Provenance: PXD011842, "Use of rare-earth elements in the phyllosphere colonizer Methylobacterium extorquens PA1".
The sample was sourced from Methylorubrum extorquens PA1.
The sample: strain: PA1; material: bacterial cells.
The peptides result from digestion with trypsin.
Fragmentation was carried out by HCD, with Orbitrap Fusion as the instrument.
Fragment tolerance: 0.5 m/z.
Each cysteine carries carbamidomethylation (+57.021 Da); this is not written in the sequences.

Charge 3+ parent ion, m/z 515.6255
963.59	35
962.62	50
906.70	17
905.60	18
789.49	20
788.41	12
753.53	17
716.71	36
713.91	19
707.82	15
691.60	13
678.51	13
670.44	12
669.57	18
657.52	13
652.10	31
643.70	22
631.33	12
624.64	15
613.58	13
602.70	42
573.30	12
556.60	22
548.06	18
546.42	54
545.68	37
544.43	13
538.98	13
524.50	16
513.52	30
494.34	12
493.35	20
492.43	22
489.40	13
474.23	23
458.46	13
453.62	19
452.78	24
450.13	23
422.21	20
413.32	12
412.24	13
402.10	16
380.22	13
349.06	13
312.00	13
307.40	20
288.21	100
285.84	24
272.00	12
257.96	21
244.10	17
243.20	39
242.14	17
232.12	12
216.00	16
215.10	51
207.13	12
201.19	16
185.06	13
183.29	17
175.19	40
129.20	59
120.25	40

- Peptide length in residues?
  Residue count: 14.

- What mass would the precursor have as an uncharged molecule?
  1543.855 Da [(m/z − 1.00728) × 3].

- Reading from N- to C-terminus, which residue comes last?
  Arginine, i.e. R.

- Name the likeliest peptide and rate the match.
  IEVLKGPNAMIFGR (0.99)

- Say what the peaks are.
  imm. F 120.25
y1 175.19
a2 215.10
y2 232.12
b2 243.20
y4 492.43
y10++ 545.68
y11++ 602.70
y12++ 652.10
b12++ 657.52
y13++ 716.71
y8 905.60
y9 962.62
y9 13C 963.59

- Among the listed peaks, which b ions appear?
  b2 and b12.